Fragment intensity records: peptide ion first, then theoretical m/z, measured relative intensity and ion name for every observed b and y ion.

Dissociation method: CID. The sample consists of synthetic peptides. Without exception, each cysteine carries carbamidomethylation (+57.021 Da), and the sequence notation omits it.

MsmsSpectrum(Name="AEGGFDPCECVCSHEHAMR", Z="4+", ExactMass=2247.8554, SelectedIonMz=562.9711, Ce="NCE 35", ions=[(172.090, 1, "y4^3"), (175.119, 1, "y1"), (189.102, 1, "y3^2"), (201.087, 4, "b2"), (215.104, 1, "y5^3"), (258.108, 1, "b3"), (260.790, 1, "y6^3"), (289.801, 1, "y7^3"), (306.159, 1, "y2"), (315.130, 1, "b4"), (322.153, 1, "y5^2"), (343.145, 1, "y8^3"), (376.168, 1, "y9^3"), (377.197, 2, "y3"), (429.511, 2, "y10^3"), (434.198, 2, "y7^2"), (462.198, 2, "b5"), (472.525, 1, "y11^3"), (514.213, 3, "y8^2"), (514.255, 3, "y4"), (577.225, 2, "b6"), (596.562, 6, "y14^3"), (643.298, 3, "y5"), (643.763, 3, "y10^2"), (645.585, 3, "y15^3"), (648.575, 1, "b17^3"), (664.592, 3, "y16^3"), (674.278, 2, "b7"), (683.599, 100, "y17^3"), (692.255, 1, "b18^3"), (708.284, 6, "y11^2"), (726.613, 2, "y18^3"), (780.357, 1, "y6"), (788.300, 3, "y12^2"), (834.309, 1, "b8"), (836.826, 9, "y13^2"), (867.389, 1, "y7"), (868.311, 1, "b15^2"), (894.339, 2, "y14^2"), (963.351, 1, "b9"), (967.874, 1, "y15^2"), (972.359, 1, "b17^2"), (996.384, 1, "y16^2"), (1024.895, 1, "y17^2"), (1027.420, 1, "y8"), (1089.416, 1, "y18^2"), (1123.382, 1, "b10"), (1222.450, 1, "b11")])

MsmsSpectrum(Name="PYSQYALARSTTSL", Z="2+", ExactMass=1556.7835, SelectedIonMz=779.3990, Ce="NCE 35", ions=[(219.134, 1, "y2"), (261.123, 11, "b2"), (320.182, 6, "y3"), (348.155, 13, "b3"), (368.203, 1, "y7^2"), (421.229, 2, "y4"), (460.264, 1, "y9^2"), (476.214, 24, "b4"), (508.261, 6, "y5"), (525.772, 8, "b9^2"), (569.288, 6, "b10^2"), (605.825, 6, "y11^2"), (619.812, 6, "b11^2"), (639.277, 35, "b5"), (649.341, 4, "y12^2"), (664.362, 61, "y6"), (670.336, 27, "b12^2"), (710.314, 27, "b6"), (713.852, 34, "b13^2"), (730.873, 8, "y13^2"), (735.400, 98, "y7"), (823.398, 24, "b7"), (848.484, 75, "y8"), (894.436, 24, "b8"), (919.521, 100, "y9"), (1050.537, 47, "b9"), (1082.584, 67, "y10"), (1137.569, 14, "b10"), (1210.643, 19, "y11"), (1238.616, 23, "b11"), (1297.675, 68, "y12"), (1339.664, 8, "b12"), (1426.696, 1, "b13"), (1460.738, 4, "y13")])

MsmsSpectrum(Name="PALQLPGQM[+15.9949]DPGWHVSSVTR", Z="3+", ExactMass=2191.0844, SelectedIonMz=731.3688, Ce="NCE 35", ions=[(276.167, 1, "y2"), (282.181, 3, "b3"), (375.235, 1, "y3"), (393.217, 7, "y7^2"), (410.240, 8, "b4"), (462.267, 1, "y4"), (486.257, 2, "y8^2"), (514.767, 1, "y9^2"), (523.324, 20, "b5"), (549.299, 9, "y5"), (563.294, 69, "y10^2"), (620.377, 2, "b6"), (620.807, 2, "y11^2"), (648.367, 6, "y6"), (677.398, 1, "b7"), (694.325, 1, "y12^2"), (758.354, 1, "y13^2"), (772.869, 1, "b14^2"), (785.426, 6, "y7"), (786.865, 5, "y14^2"), (805.457, 1, "b8"), (822.404, 2, "b15^2"), (835.391, 100, "y15^2"), (865.920, 1, "b16^2"), (891.933, 22, "y16^2"), (952.492, 1, "b9"), (955.963, 4, "y17^2"), (971.506, 1, "y8"), (1009.494, 1, "b19^2"), (1012.505, 6, "y18^2"), (1028.527, 1, "y9"), (1048.023, 1, "y19^2"), (1067.519, 33, "b10"), (1125.580, 13, "y10"), (1164.572, 1, "b11"), (1221.593, 1, "b12"), (1240.607, 1, "y11"), (1387.642, 1, "y12"), (1407.673, 1, "b13"), (1515.701, 1, "y13"), (1544.731, 1, "b14"), (1730.832, 1, "b16")])

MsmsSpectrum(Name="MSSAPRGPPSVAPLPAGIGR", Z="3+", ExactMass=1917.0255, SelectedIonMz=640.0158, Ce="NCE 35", ions=[(219.080, 2, "b2"), (232.140, 1, "y2"), (285.672, 13, "y6^2"), (306.112, 1, "b3"), (315.655, 3, "b6^2"), (342.214, 4, "y7^2"), (345.224, 1, "y3"), (377.149, 3, "b4"), (390.740, 28, "y8^2"), (402.246, 3, "y4"), (426.259, 19, "y9^2"), (441.219, 5, "b9^2"), (473.283, 3, "y5"), (474.202, 5, "b5"), (484.735, 4, "b10^2"), (519.309, 17, "y11^2"), (534.269, 15, "b11^2"), (567.835, 5, "y12^2"), (569.787, 65, "b12^2"), (570.336, 100, "y6"), (616.362, 8, "y13^2"), (618.314, 28, "b13^2"), (674.856, 22, "b14^2"), (683.420, 5, "y7"), (687.324, 3, "b7"), (723.382, 7, "b15^2"), (780.473, 90, "y8"), (784.377, 3, "b8"), (787.411, 5, "b17^2"), (843.953, 8, "b18^2"), (850.484, 15, "y18^2"), (851.510, 13, "y9"), (872.464, 3, "b19^2"), (881.430, 3, "b9"), (894.000, 10, "y19^2"), (950.578, 8, "y10"), (968.462, 3, "b10"), (1037.610, 3, "y11"), (1067.530, 7, "b11"), (1134.663, 2, "y12"), (1138.567, 23, "b12"), (1348.704, 4, "b14")])

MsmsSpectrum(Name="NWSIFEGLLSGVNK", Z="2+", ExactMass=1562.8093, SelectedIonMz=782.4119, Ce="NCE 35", ions=[(261.156, 15, "y2"), (301.130, 24, "b2"), (360.224, 5, "y3"), (388.162, 7, "b3"), (394.237, 1, "y8^2"), (417.246, 48, "y4"), (501.246, 4, "b4"), (504.278, 66, "y5"), (532.293, 1, "y10^2"), (617.362, 35, "y6"), (632.351, 2, "y12^2"), (648.314, 8, "b5"), (725.390, 5, "y13^2"), (730.446, 19, "y7"), (787.467, 6, "y8"), (834.378, 5, "b7"), (916.510, 30, "y9"), (947.462, 18, "b8"), (1060.546, 37, "b9"), (1063.578, 100, "y10"), (1147.578, 36, "b10"), (1176.662, 26, "y11"), (1204.600, 3, "b11"), (1263.694, 79, "y12"), (1303.668, 29, "b12"), (1417.711, 8, "b13")])

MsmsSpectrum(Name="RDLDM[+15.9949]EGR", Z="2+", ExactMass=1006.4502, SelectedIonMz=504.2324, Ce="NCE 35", ions=[(175.119, 17, "y1"), (232.140, 100, "y2"), (254.613, 1, "y4^2"), (272.135, 33, "b2"), (312.126, 3, "y5^2"), (324.145, 4, "b5^2"), (361.183, 8, "y3"), (385.219, 24, "b3"), (388.666, 42, "b6^2"), (417.177, 14, "b7^2"), (426.182, 28, "y7^2"), (500.246, 45, "b4"), (508.218, 2, "y4"), (623.245, 9, "y5"), (647.282, 12, "b5"), (736.329, 20, "y6"), (776.324, 76, "b6"), (833.346, 22, "b7"), (851.356, 15, "y7")])

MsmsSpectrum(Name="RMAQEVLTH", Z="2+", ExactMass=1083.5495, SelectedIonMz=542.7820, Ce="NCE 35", ions=[(156.077, 16, "y1"), (235.142, 1, "y4^2"), (244.126, 1, "b4^2"), (257.124, 31, "y2"), (288.149, 1, "b2"), (308.647, 1, "b5^2"), (358.181, 3, "b6^2"), (359.186, 2, "b3"), (363.693, 1, "y6^2"), (370.208, 13, "y3"), (399.211, 1, "y7^2"), (414.723, 2, "b7^2"), (465.247, 13, "b8^2"), (469.277, 11, "y4"), (487.245, 5, "b4"), (598.320, 2, "y5"), (616.287, 22, "b5"), (715.356, 37, "b6"), (726.378, 1, "y6"), (797.415, 1, "y7"), (828.440, 77, "b7"), (928.456, 4, "y8"), (929.487, 100, "b8")])

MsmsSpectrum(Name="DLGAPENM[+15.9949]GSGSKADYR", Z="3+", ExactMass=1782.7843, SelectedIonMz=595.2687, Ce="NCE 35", ions=[(175.119, 1, "y1"), (227.108, 1, "y3^2"), (229.118, 12, "b2"), (286.140, 22, "b3"), (326.674, 1, "y5^2"), (338.182, 10, "y2"), (357.177, 32, "b4"), (370.190, 1, "y6^2"), (398.701, 1, "y7^2"), (442.217, 1, "y8^2"), (453.209, 1, "y3"), (454.230, 1, "b5"), (470.728, 1, "y9^2"), (524.246, 2, "y4"), (583.272, 2, "b6"), (601.267, 1, "y11^2"), (630.780, 1, "b13^2"), (665.788, 2, "y12^2"), (666.298, 2, "b14^2"), (697.315, 1, "b7"), (723.812, 12, "b15^2"), (739.373, 1, "y6"), (778.344, 100, "y15^2"), (796.395, 1, "y7"), (844.351, 1, "b8"), (883.427, 1, "y8"), (901.372, 1, "b9"), (940.448, 1, "y9"), (1132.458, 1, "b12")])

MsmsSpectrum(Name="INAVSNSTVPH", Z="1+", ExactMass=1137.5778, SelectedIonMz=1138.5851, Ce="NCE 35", ions=[(352.198, 3, "y3"), (398.240, 8, "b4"), (453.246, 14, "y4"), (485.272, 2, "b5"), (540.278, 7, "y5"), (599.315, 7, "b6"), (654.321, 6, "y6"), (686.347, 7, "b7"), (741.353, 17, "y7"), (787.394, 22, "b8"), (840.421, 10, "y8"), (886.463, 100, "b9"), (911.458, 7, "y9"), (983.516, 5, "b10"), (1025.501, 2, "y10")])

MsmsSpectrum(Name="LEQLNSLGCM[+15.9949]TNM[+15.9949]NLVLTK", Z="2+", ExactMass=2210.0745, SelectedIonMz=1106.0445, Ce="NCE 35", ions=[(361.245, 20, "y3"), (371.193, 4, "b3"), (460.313, 13, "y4"), (484.277, 3, "b4"), (525.287, 1, "y9^2"), (573.397, 3, "y5"), (598.320, 6, "b5"), (685.352, 6, "b6"), (687.440, 7, "y6"), (707.330, 1, "y12^2"), (763.872, 6, "y13^2"), (798.436, 11, "b7"), (807.388, 1, "y14^2"), (834.475, 7, "y7"), (855.457, 6, "b8"), (864.410, 4, "y15^2"), (920.952, 9, "y16^2"), (948.518, 11, "y8"), (984.981, 19, "y17^2"), (1015.488, 5, "b9"), (1049.502, 14, "y18^2"), (1049.566, 14, "y9"), (1162.523, 2, "b10"), (1196.601, 16, "y10"), (1263.571, 4, "b11"), (1356.632, 16, "y11"), (1377.614, 3, "b12"), (1413.653, 100, "y12"), (1524.649, 4, "b13"), (1526.738, 18, "y13"), (1613.770, 29, "y14"), (1638.692, 2, "b14"), (1727.812, 14, "y15"), (1751.776, 9, "b15"), (1840.897, 3, "y16"), (1850.844, 25, "b16"), (1963.929, 10, "b17"), (1968.955, 1, "y17")])